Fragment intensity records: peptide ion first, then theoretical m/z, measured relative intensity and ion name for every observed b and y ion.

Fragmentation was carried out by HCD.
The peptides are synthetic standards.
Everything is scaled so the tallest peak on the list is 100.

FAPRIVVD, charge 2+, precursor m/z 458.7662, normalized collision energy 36
134.045 | 19 = y1
219.113 | 18 = b2
233.113 | 13 = y2
236.637 | 4 = b4²⁺
293.179 | 2 = b5²⁺
472.267 | 22 = b4
585.351 | 22 = b5
601.367 | 4 = y5
684.419 | 30 = b6
698.420 | 100 = y6
769.457 | 12 = y7
783.488 | 2 = b7

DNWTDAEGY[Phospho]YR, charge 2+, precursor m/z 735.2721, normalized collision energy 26
175.119 | 12 = y1
230.077 | 35 = b2
338.182 | 8 = y2
416.156 | 20 = b3
517.204 | 11 = b4
581.212 | 8 = y3
620.737 | 23 = y9²⁺
638.233 | 53 = y4
767.276 | 28 = y5
838.313 | 52 = y6
953.340 | 88 = y7
1054.388 | 100 = y8
1240.467 | 15 = y9

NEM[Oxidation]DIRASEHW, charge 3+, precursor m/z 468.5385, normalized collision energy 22
205.097 | 10 = y1
244.093 | 16 = b2
342.156 | 2 = y2
391.128 | 3 = b3
393.188 | 13 = y6²⁺
449.730 | 100 = y7²⁺
506.155 | 23 = b4
507.244 | 29 = y8²⁺
580.761 | 85 = y9²⁺
600.259 | 8 = b10²⁺
629.268 | 5 = y5
645.283 | 35 = y10²⁺
1062.452 | 3 = b9

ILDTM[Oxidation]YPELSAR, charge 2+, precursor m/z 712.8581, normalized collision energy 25
175.119 | 4 = y1
227.175 | 28 = b2
246.156 | 6 = y2
333.188 | 14 = y3
342.202 | 14 = b3
443.250 | 8 = b4
446.272 | 6 = y4
491.737 | 6 = y8²⁺
542.261 | 14 = y9²⁺
575.315 | 4 = y5
590.285 | 12 = b5
599.774 | 11 = y10²⁺
656.316 | 19 = y11²⁺
672.367 | 100 = y6
753.349 | 14 = b6
835.431 | 55 = y7
979.444 | 2 = b8
982.466 | 20 = y8
1083.514 | 19 = y9
1092.528 | 3 = b9
1198.541 | 57 = y10
1311.625 | 4 = y11

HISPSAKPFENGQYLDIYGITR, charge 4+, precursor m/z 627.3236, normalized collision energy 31
175.119 | 10 = y1
251.150 | 43 = b2
276.167 | 10 = y2
305.171 | 7 = y5²⁺
338.182 | 13 = b3
361.203 | 4 = b7²⁺
389.251 | 10 = y3
422.547 | 8 = b12³⁺
446.272 | 81 = y4
483.264 | 5 = b9²⁺
519.588 | 4 = b14³⁺
522.267 | 4 = b5
547.785 | 10 = b10²⁺
593.304 | 18 = b6
604.807 | 3 = b11²⁺
609.336 | 100 = y5
633.317 | 8 = b12²⁺
697.347 | 42 = b13²⁺
721.399 | 10 = b7
722.420 | 29 = y6
771.383 | 5 = y13²⁺
778.878 | 27 = b14²⁺
835.420 | 7 = b15²⁺
837.446 | 70 = y7
892.934 | 39 = b16²⁺
893.444 | 42 = y15²⁺
950.531 | 17 = y8
1113.594 | 6 = y9

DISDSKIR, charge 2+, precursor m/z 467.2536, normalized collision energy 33
175.119 | 8 = y1
229.118 | 11 = b2
252.169 | 4 = y4²⁺
288.203 | 3 = y2
309.682 | 2 = y5²⁺
316.150 | 1 = b3
353.198 | 17 = y6²⁺
409.740 | 5 = y7²⁺
416.298 | 3 = y3
503.330 | 26 = y4
618.357 | 16 = y5
705.389 | 100 = y6

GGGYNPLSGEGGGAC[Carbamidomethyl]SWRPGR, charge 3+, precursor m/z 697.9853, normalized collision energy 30
172.072 | 2 = b3
175.119 | 1 = y1
329.193 | 3 = y3
335.135 | 4 = b4
449.178 | 3 = b5
552.262 | 2 = y10²⁺
580.773 | 9 = y11²⁺
645.294 | 2 = y12²⁺
659.315 | 1 = b7
673.805 | 23 = y13²⁺
717.321 | 33 = y14²⁺
773.863 | 10 = y15²⁺
822.389 | 100 = y16²⁺
879.410 | 19 = y17²⁺
989.453 | 1 = y19²⁺

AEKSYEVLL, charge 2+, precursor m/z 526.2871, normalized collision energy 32
132.102 | 55 = y1
201.087 | 6 = b2
245.186 | 54 = y2
329.182 | 6 = b3
354.664 | 7 = b6²⁺
404.198 | 3 = b7²⁺
416.214 | 6 = b4
579.277 | 8 = b5
708.320 | 65 = b6
807.388 | 100 = b7
851.487 | 5 = y7
920.472 | 17 = b8

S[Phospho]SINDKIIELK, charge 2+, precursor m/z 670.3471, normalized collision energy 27
147.113 | 60 = y1
260.197 | 100 = y2
389.239 | 39 = y3
486.790 | 26 = y8²⁺
502.324 | 26 = y4
543.332 | 22 = y9²⁺
586.848 | 43 = y10²⁺
615.408 | 19 = y5
743.503 | 25 = y6
838.371 | 7 = b7
858.529 | 21 = y7
972.572 | 67 = y8
1080.497 | 26 = b9
1193.581 | 6 = b10